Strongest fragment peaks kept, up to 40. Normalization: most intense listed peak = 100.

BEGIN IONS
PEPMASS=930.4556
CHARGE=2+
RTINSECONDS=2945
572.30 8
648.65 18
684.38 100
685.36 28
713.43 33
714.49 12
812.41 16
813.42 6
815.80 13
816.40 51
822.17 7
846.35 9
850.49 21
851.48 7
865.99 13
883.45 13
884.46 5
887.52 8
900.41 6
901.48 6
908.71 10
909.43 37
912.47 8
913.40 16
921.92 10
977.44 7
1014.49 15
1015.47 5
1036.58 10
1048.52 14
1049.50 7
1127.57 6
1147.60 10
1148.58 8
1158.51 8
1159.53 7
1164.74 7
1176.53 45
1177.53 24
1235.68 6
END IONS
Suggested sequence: GGGPTYEAIMAQPPDTVR
How sure: fairly high, 90%
Mods: none; Formula: C80H126N22O27S; Monoisotopic mass: 1858.8883 Da; Precursor mass error: +4.5 ppm; Backbone bonds with an ion: 5 of 17; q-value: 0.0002; Source protein: Phosphoenolpyruvate carboxylase (ppc, A0A1E7YJ84); Taxon: Acidithiobacillus caldus; Measured neutral mass: 1858.897 Da; Order not fixed by the main ion series: G1-A8, P13-R18
Annotation: 684.38 y_6; 812.41 y_7; 883.45 y_8; 1014.49 y_9; 1127.57 y_10; 846.35 b_9; 977.44 b_10; 1048.52 b_11; 1176.53 b_12; 1158.51 b_12-H2O; 685.36 y_6 M+1; 813.42 y_7 M+1; 884.46 y_8 M+1; 1015.47 y_9 M+1; 1049.50 b_11 M+1; 1177.53 b_12 M+1

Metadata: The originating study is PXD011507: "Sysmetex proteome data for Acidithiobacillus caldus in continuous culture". The biological material was derived from Acidithiobacillus caldus. Recorded for this sample: strain: DSM 8584; genome: GCF_000175575.2; setting: axenic continuous culture, 38 °C; medium: Mackintosh basal salt medium with 5 mM potassium tetrathionate, pH 2.0. The enzyme used for digestion was trypsin. Note that the data were acquired on LTQ Orbitrap Elite with CID fragmentation. Fragment masses are of low resolution, good to about 0.5 m/z.